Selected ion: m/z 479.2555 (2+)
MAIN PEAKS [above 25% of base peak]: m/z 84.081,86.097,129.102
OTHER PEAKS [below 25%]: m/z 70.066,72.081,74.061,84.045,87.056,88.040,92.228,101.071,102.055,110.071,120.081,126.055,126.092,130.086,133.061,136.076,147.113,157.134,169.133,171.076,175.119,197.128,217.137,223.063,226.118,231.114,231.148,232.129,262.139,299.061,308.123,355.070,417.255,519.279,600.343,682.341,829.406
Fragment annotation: 84.081 [immonium K-NH3], 86.097 [immonium L/I], 88.040 [immonium D], 120.081 [immonium F], 129.102 [y1-H2O], 130.086 [y1-NH3], 136.076 [immonium Y], 147.113 [y1], 262.139 [y2], 308.123 [internal YGS], 519.279 [y5], 682.341 [y6], 829.406 [y7]
Candidate peptides:
#1 KFYGSLDK: confident
Matched intensity: 59%; Protein match: Larval serum protein 2 (Lsp2, Q24388); Location: 367-374; Species: Drosophila melanogaster; Measured neutral mass: 956.496 Da

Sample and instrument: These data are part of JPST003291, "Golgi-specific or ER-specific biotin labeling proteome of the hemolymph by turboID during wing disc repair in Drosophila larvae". Sample: Drosophila melanogaster. Sample details: material: larval hemolymph; genotype: fat body Mgat2-V5-TurboID (Golgi-targeted); treatment: wing disc ablation. The proteins had been digested by trypsin. Note that the data were acquired on Q Exactive with HCD fragmentation.